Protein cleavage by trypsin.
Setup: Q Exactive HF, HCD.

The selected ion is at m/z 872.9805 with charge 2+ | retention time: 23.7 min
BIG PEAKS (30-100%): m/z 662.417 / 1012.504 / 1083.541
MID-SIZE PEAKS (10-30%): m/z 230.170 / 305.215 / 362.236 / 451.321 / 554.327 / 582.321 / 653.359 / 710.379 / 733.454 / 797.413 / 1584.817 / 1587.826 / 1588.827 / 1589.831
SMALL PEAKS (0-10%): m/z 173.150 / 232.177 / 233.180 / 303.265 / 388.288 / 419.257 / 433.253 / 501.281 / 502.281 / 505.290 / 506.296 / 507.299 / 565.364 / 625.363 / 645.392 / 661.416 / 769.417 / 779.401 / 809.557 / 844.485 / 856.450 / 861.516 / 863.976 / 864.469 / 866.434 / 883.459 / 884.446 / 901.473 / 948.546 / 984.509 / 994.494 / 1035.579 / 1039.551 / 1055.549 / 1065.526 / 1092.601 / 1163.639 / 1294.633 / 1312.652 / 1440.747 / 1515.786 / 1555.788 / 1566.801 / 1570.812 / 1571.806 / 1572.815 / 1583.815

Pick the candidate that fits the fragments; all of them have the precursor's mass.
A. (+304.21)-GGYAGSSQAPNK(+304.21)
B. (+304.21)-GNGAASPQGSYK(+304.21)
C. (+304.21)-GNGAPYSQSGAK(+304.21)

Candidate A, (+304.21)-GGYAGSSQAPNK(+304.21). Looking at matched b and y ions, we get 19 for A, 3 for B and 4 for C.

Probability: 99%
Identified fragments: 451.321 y_1; 565.364 y_2; 662.417 y_3; 733.454 y_4; 861.516 y_5; 948.546 y_6; 1035.579 y_7; 1092.601 y_8; 1163.639 y_9; 362.236 b_1; 419.257 b_2; 582.321 b_3; 653.359 b_4; 710.379 b_5; 797.413 b_6; 884.446 b_7; 1012.504 b_8; 1083.541 b_9; 1294.633 b_11; 645.392 y_3-NH3; 844.485 y_5-NH3; 779.401 b_6-H2O; 866.434 b_7-H2O; 994.494 b_8-H2O; 1065.526 b_9-H2O; 554.327 a_3; 625.363 a_4; 769.417 a_6; 856.450 a_7; 984.509 a_8; 1055.549 a_9; 863.976 p-H2O++; 864.469 p-NH3++; 305.215 cleaved tag